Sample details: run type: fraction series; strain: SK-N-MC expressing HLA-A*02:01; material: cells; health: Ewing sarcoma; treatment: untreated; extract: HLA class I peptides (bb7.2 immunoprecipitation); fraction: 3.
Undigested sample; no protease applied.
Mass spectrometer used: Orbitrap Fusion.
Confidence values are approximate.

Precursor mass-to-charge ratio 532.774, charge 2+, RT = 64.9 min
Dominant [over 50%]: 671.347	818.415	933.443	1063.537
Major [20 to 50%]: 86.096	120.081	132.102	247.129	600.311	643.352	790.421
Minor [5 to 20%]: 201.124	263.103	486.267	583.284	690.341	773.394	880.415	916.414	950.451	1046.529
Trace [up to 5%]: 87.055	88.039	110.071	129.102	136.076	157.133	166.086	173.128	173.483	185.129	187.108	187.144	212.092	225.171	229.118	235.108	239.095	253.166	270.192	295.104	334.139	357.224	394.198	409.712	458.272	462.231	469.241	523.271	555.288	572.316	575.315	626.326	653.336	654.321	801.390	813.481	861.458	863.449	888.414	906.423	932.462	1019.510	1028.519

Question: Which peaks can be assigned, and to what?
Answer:
86.096  Imm-L/I
87.055  Imm-N
88.039  Imm-D
120.081  Imm-F
132.102  y1
173.128  int(LS-28)
201.124  int(LS)
229.118  y2-18
235.108  int(FD-28)
247.129  y2
253.166  b2-17
263.103  int(FD)
270.192  b2
334.139  int(AFD)
357.224  b3
394.198  y3
409.712  b7(2+)
458.272  a4
469.241  b4-17
486.267  b4
572.316  a5
583.284  b5-17
600.311  b5
643.352  a6
653.336  b6-18
654.321  b6-17
671.347  b6
790.421  a7
801.390  b7-17
818.415  b7
916.414  b8-17
933.443  b8

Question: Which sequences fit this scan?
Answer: RLSENAFDL (0.99)

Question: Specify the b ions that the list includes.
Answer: b2, b3, b4, b5, b6, b7 and b8.